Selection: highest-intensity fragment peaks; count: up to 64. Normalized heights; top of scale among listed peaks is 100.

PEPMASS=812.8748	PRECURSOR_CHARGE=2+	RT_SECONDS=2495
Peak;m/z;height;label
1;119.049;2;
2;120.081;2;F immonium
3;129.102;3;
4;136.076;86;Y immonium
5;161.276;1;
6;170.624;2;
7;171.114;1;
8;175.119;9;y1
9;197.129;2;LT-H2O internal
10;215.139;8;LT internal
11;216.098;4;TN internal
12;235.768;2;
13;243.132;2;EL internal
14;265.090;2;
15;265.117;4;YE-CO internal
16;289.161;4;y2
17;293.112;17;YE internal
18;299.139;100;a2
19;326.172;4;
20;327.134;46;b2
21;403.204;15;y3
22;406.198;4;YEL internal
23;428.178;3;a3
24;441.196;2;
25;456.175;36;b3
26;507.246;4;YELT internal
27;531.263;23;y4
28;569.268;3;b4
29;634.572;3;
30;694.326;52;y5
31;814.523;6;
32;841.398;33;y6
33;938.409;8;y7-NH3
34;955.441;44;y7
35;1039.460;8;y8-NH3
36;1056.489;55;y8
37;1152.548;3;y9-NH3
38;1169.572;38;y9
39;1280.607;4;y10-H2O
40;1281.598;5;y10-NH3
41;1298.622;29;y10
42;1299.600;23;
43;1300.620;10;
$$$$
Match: YYELTNFYQNNR
ID confidence: 99%
Could also be: none found
Chemical formula: C74H101N19O23 | Precursor mass error: +2.0 ppm | Backbone bonds with an ion: 10 of 11 | Protein: Cell cycle control protein 50B (TMEM30B, Q3MIR4) | Position in protein: 111-122 | Species: Homo sapiens | Measured neutral mass: 1623.735 Da

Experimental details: Taxon: Homo sapiens. Fragmentation mode: HCD.